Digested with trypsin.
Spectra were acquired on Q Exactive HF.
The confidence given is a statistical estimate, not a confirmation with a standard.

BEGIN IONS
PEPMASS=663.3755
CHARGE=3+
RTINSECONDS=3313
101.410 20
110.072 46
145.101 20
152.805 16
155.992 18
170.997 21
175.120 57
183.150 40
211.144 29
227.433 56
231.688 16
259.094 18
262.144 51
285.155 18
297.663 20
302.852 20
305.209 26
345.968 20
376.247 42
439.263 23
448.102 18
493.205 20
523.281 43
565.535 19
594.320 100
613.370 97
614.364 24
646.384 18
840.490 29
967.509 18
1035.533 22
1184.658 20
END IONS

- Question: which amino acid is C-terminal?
  R = arginine.

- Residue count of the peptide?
  It has 16 residues.

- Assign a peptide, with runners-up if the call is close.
  [iTRAQ8plex]-AM[Oxidation]APLSSGINLPLLDR - 99%

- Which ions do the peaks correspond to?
  y(1) at 175.120 | y(5) at 613.370 | y(7) at 840.490 | y(11) at 1184.658 | b(1) at 376.247 | b(2) at 523.281 | b(3) at 594.320 | b(8) at 1035.533 | int PL-28 at 183.150 | int PL at 211.144 | int GIN at 285.155 | cleaved tag at 305.209

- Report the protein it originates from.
  Ephrin type-B receptor 2 (A0A8C2SH87), residues 924 to 939 (not unique: other genes encoding it, 1).

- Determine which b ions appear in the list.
  b1, b2, b3 and b8.

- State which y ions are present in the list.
  y1, y5, y7 and y11.